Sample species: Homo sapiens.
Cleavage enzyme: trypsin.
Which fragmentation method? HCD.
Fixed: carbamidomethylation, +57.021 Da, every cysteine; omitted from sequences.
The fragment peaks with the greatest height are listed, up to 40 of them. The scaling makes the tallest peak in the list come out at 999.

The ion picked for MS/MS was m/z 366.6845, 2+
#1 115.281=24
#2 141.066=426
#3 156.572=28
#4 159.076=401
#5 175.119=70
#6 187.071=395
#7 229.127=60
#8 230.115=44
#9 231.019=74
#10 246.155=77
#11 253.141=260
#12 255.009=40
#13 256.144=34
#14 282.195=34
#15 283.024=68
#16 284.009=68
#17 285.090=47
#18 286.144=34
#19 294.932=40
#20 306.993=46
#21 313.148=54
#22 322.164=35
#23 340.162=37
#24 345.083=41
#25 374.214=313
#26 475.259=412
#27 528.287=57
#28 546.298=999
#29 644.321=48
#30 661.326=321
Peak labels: a2 at 159.076 | y1 at 175.119 | b2 at 187.071 | y2-NH3 at 229.127 | a3 at 230.115 | y2 at 246.155 | y6-H2O 2+ at 322.164 | y3 at 374.214 | y4 at 475.259 | y5-H2O at 528.287 | y5 at 546.298 | y6 at 661.326
Match: ADATQAR (confidence 99%)
Elemental formula: C28H49N11O12
Bond coverage: 6 of 6
Organism: Homo sapiens